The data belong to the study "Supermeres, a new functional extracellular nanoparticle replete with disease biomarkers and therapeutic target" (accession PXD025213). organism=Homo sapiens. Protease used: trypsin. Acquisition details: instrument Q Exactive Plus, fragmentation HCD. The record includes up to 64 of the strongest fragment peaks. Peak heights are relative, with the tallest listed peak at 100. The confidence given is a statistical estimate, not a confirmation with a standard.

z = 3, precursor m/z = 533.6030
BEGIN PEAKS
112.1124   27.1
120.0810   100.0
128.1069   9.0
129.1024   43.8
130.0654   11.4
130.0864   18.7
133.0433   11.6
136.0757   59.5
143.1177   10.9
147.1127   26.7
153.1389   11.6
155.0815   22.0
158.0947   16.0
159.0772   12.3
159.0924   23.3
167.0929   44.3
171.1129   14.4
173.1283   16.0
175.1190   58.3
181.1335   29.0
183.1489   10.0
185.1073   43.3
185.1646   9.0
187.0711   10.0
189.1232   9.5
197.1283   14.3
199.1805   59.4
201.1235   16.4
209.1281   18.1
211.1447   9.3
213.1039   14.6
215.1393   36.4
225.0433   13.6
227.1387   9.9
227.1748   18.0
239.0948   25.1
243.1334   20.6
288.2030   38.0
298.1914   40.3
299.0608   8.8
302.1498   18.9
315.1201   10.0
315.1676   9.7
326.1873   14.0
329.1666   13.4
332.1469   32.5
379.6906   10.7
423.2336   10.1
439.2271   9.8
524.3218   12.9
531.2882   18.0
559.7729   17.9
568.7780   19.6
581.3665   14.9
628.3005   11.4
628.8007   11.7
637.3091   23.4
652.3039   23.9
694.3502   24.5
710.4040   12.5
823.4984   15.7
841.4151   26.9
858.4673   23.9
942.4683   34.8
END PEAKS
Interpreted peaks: 120.0810 = Imm-F, 136.0757 = Imm-Y, 158.0947 = y1-NH3, 159.0924 = Imm-W, 175.1190 = y1, 209.1281 = y3 2+, 288.2030 = y2, 531.2882 = y4, 559.7729 = y8-H2O 2+, 568.7780 = y8 2+, 694.3502 = y5, 841.4151 = y6, 942.4683 = y7
ID: IWYH[Carbamidomethyl]TFYNELR 65% or [Carbamidomethyl]-IWYHTFYNELR 25%
Positional isomers that this scan does not fully resolve.
Protein match: Beta-actin-like protein 2 (ACTBL2, Q562R1) | Protein positions: 86-96 | Neutral mass: 1597.787 Da